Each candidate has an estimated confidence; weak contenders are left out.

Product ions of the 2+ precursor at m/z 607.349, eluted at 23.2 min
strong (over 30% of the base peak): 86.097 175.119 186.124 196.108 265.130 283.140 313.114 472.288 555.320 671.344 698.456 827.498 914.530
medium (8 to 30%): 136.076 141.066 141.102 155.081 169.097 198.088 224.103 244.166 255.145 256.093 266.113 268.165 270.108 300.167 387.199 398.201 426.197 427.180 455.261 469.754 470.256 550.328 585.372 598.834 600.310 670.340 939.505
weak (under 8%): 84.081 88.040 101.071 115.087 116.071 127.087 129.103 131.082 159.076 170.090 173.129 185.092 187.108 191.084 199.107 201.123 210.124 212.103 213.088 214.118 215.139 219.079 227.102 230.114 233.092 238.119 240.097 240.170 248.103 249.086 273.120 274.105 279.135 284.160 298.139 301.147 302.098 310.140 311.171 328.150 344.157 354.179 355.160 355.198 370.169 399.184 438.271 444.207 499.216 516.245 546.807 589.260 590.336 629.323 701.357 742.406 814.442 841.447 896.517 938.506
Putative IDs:
  NK(cam)SELLPTVR - moderate, 75%
Peak identities: 175.12 [y1+ +R], 472.29 [y4+ +PTV], 585.37 [y5+ +L], 698.46 [y6+ +L], 827.50 [y7+ +E], 914.53 [y8+ +S], 550.33 [y9++ +K(cam)], 300.17 [b2+ +NK(cam)], 387.20 [b3+ +S], 516.25 [b4+ +E], 629.32 [b5+ +L], 742.41 [b6+ +L], 455.26 [y4-NH3+], 896.52 [y8-H2O+], 283.14 [b2-NH3+], 370.17 [b3-NH3+], 499.22 [b4-NH3+], 598.83 [precursor-NH3++], 86.10 [imm(L/I)]

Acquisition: The sample originates from Homo sapiens. The sample: strain: HEK293T; material: cell lysate; genotype: overexpression of Flag-tagged CAD; treatment: HSV-1 infection. Digested with trypsin. Instrument used: Q Exactive. Fragmentation used: HCD.